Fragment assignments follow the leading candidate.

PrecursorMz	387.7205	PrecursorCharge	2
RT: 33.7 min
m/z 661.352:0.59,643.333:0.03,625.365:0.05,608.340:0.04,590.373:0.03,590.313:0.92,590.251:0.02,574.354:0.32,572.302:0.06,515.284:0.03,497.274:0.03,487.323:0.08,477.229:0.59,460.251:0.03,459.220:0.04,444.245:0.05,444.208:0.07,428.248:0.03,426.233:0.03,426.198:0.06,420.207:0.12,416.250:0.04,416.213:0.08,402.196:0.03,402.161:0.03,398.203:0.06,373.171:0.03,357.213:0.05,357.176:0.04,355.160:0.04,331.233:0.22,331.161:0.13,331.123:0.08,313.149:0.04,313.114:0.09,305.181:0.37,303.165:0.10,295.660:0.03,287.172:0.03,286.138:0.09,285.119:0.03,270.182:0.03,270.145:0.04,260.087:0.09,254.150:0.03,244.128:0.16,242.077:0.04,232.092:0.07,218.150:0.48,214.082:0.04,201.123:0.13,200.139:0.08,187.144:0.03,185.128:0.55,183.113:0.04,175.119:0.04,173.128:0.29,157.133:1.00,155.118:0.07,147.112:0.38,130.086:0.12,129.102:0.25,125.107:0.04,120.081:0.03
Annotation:
157.133 → a2
590.313 → y6
661.352 → y7
477.229 → y5
185.128 → b2
218.150 → y2
147.112 → y1
305.181 → y3
129.102 → y1-H2O
201.123 → y2-NH3
130.086 → y1-NH3
420.207 → y4
286.138 → int. LGD
260.087 → int. GDS
200.139 → y2-H2O
331.123 → int. GDSA
572.302 → y6-H2O
357.176 → int. ALGD
242.077 → int. GDS-H2O
459.220 → y5-H2O
295.660 → y6^2
402.196 → y4-H2O
373.171 → int. LGDS
287.172 → y3-H2O
643.333 → y7-H2O
Proposed sequence: LALGDSAK
Confidence: confident
Modifications: none | Calculated monoisotopic mass: 773.4283 Da | Order not fixed by the main ion series: none

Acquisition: Taxonomy: Marchantia polymorpha. Enzymatic digestion was performed using trypsin. Mass spectrometer: Orbitrap Exploris 480. Fragmentation method: HCD.